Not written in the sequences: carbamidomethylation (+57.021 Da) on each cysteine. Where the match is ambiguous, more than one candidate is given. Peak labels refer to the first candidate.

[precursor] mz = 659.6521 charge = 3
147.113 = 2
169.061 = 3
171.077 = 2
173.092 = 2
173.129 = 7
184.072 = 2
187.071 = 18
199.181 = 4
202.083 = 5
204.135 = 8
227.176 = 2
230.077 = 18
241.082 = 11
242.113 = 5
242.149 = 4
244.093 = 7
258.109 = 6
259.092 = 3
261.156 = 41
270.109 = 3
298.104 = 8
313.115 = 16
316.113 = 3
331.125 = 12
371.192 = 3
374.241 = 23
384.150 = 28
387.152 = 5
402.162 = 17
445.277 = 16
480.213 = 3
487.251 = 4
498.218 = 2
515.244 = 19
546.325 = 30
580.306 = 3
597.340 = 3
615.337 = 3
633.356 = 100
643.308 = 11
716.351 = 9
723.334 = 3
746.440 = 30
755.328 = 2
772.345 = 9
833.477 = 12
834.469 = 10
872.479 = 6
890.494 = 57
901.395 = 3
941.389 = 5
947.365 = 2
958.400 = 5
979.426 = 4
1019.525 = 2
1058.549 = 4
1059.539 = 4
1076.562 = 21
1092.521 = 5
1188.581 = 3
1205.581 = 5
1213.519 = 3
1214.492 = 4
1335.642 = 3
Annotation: 147.113 y1 | 204.135 y2 | 261.156 y3 | 374.241 y4 | 445.277 y5 | 546.325 y6 | 633.356 y7 | 746.440 y8 | 833.477 y9 | 890.494 y10 | 1019.525 y11 | 1076.562 y12 | 230.077 b2 | 331.125 b3 | 402.162 b4 | 515.244 b5 | 643.308 b6 | 772.345 b7 | 901.395 b8 | 958.400 b9 | 615.337 y7-H2O | 872.479 y10-H2O | 1058.549 y12-H2O | 1059.539 y12-NH3 | 1188.581 y13-NH3 | 723.334 y15-NH3^2 | 313.115 b3-H2O | 384.150 b4-H2O | 498.218 b5-NH3 | 755.328 b7-NH3 | 941.389 b9-NH3 | 1214.492 b12-NH3 | 202.083 a2 | 487.251 a5 | 169.061 int(EG-H2O) | 173.092 int(TA) | 187.071 int(EG) | 241.082 int(EE-H2O) | 242.149 int(LQ) | 244.093 int(GEG) | 258.109 int(QE) | 259.092 int(EE) | 298.104 int(EEG-H2O) | 316.113 int(EEG) | 371.192 int(LQE) | 387.152 int(QEE)
Putative peptide: NDTALQEEGEGSLSTALGGK
Match confidence: firm, 99%
Modified residues: none | Calculated mass: 1975.9334 Da | Matched intensity: 89% | Bond coverage: 18 of 19 | Protein: cysteine--tRNA ligase (SMACR_03362, A0A8S8ZV43) | Protein positions: 337-356 | Stretches of unproven order: N1-D2

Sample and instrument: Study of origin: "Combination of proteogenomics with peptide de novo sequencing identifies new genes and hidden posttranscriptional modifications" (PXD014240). Taxonomy: Sordaria macrospora. Conditions of this sample: strain: R19027 (wild type); genotype: wild type; genome: PRJNA391581; material: mycelium; time: 7 days; medium: BMM liquid medium; method: trypsin digestion, pH 8. The peptides come from proteins digested with trypsin.